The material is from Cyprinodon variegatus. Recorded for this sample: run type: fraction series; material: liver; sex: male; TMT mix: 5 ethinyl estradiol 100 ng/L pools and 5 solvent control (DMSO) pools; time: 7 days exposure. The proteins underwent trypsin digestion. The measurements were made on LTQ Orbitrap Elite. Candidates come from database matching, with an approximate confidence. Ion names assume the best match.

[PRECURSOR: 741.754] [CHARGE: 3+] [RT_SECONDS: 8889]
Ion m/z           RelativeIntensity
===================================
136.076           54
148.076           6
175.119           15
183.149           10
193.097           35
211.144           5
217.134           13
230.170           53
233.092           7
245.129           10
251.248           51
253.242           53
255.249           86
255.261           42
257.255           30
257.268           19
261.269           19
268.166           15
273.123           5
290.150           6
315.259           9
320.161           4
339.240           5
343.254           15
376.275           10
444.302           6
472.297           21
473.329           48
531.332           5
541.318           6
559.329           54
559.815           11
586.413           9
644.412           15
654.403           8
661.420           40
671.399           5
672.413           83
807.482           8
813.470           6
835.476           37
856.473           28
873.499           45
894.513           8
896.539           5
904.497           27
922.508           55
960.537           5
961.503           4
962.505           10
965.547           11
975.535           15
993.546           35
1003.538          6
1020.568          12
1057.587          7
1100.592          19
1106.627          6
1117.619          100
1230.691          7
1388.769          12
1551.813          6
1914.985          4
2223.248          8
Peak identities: 175.12 y1 +R | 661.42 y3 +K[TMT6plex]E | 873.50 y5 +PD | 1020.57 y6 +F | 1117.62 y7 +P | 1388.77 y10 +SAI | 343.25 b1 +[TMT6plex]-L | 472.30 b2 +E | 559.33 b3 +S | 672.41 b4 +L | 835.48 b5 +Y | 922.51 b6 +S | 993.55 b7 +A | 1106.63 b8 +I | 856.47 y5-NH3 | 1003.54 y6-NH3 | 1100.59 y7-NH3 | 541.32 b3-H2O | 654.40 b4-H2O | 904.50 b6-H2O | 975.54 b7-H2O | 315.26 a1 | 444.30 a2 | 531.33 a3 | 807.48 a5 | 894.51 a6 | 965.55 a7 | 2223.25 precursor | 183.15 int IP-CO | 211.14 int IP | 217.13 int PF-CO | 245.13 int PF | 136.08 imm(Y) | 230.17 cleaved tag
Candidate: [TMT6plex]-LESLYSAIPFPDK[TMT6plex]ER
Assignment confidence: confident, 99%
Calculated monoisotopic mass: 2222.2353 Da; Matched intensity: 61%; Bonds covered: 12 of 14; Protein: Zgc:162396 (A0A3Q2EH43); Location: 183-197; Organism: Cyprinodon variegatus; Order not shown by the fragments: P11-D12, K13-E14